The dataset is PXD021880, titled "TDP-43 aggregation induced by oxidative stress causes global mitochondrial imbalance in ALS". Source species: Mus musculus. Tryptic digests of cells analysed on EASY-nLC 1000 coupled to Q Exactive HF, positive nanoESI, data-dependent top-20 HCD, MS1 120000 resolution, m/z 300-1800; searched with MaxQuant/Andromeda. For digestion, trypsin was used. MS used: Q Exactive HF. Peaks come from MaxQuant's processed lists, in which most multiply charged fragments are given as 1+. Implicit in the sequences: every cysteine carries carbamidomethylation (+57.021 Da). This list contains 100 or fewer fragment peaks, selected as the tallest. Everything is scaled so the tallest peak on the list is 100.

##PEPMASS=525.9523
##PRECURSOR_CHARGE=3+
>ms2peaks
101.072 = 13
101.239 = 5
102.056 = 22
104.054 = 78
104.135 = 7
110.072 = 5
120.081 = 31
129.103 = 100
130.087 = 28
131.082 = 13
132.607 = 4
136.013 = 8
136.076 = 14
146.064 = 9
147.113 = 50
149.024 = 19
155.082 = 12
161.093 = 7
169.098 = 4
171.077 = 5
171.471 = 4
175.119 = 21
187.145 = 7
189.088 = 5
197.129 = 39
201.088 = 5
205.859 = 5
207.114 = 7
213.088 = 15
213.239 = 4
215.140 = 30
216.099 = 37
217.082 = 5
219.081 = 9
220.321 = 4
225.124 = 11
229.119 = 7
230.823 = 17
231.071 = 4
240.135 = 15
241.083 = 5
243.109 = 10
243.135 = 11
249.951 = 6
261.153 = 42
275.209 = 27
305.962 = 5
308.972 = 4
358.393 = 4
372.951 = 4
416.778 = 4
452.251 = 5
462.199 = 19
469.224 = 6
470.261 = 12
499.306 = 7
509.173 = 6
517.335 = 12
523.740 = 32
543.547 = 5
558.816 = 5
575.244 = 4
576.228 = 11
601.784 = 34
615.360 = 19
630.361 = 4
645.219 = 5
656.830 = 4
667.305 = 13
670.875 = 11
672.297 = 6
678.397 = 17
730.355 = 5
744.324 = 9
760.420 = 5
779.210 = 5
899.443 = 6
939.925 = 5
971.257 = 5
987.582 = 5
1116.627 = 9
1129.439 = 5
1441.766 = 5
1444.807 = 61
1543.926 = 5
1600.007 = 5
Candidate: MSQLEVKEKELNK
Conf.: 99%
Modifications: none
Elemental formula: C67H118N18O23S
Monoisotopic mass: 1574.8338 Da
Error: +0.8 ppm
Explained intensity: 41%
Backbone bonds with an ion: 8 of 12
Source protein: Desmoplakin (Dsp, E9Q557)
Protein positions: 328-340
Observed mass: 1574.835 Da
Order taken from the database: V6-K7, E8-L11
Annotation:
- 147.11: y1
- 261.15: y2
- 131.08: y2++
- 760.42: y6
- 987.58: y8
- 1116.63: y9
- 558.82: y9++
- 615.36: y10++
- 1444.81: y12
- 219.08: b2
- 129.10: y1-H2O
- 130.09: y1-NH3
- 670.88: y11-NH3++
- 470.26: QLEV internal
- 101.07: immonium Q
- 102.06: immonium E
- 104.05: immonium M